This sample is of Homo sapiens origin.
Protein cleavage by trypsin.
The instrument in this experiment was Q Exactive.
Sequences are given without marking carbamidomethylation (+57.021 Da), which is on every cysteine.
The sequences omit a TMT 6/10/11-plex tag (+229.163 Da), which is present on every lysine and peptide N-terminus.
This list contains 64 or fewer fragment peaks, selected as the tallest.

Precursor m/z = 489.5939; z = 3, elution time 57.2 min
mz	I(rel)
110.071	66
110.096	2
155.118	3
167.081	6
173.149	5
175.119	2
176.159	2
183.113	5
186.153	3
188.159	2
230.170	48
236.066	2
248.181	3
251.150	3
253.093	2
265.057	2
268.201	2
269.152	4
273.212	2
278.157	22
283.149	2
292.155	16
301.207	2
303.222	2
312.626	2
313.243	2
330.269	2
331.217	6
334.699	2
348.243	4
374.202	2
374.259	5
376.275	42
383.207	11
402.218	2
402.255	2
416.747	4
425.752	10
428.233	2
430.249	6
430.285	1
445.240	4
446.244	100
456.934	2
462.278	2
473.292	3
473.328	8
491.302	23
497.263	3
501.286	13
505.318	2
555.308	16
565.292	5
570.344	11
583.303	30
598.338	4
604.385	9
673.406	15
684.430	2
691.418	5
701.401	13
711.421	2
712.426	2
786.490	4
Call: TDHLS(+79.97)LDK
Confidence in the match: 99%
Next best: -
Modified residues: phosphorylation on S5 | Elemental formula: C55[13C]8H106N13[15N]2O22P | Calculated mass: 1465.7584 Da | Error: +1.0 ppm | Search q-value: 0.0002 | From protein: Arf-GAP with SH3 domain, ANK repeat and PH domain-containing protein 1 (ASAP1, Q9ULH1) | Position in protein: 906-913 | Protein's organism: Homo sapiens
Fragment matches:
| m/z | ion |
|---|---|
| 110.071 | immonium H |
| 230.170 | cleaved tag |
| 251.150 | int. HL |
| 253.093 | int. DH |
| 283.149 | b3-H2O++ |
| 292.155 | b3++ |
| 303.222 | a1 |
| 331.217 | b1 |
| 376.275 | y1 |
| 383.207 | b5-H3PO4++ |
| 428.233 | b2-H2O |
| 446.244 | b2 |
| 456.934 | precursor-H3PO4+++ |
| 462.278 | y6-H3PO4++ |
| 473.292 | y2-H2O |
| 491.302 | y2 |
| 497.263 | b7-H3PO4++ |
| 555.308 | a3 |
| 565.292 | b3-H2O |
| 583.303 | b3 |
| 604.385 | y3 |
| 673.406 | y4-H3PO4 |
| 786.490 | y5-H3PO4 |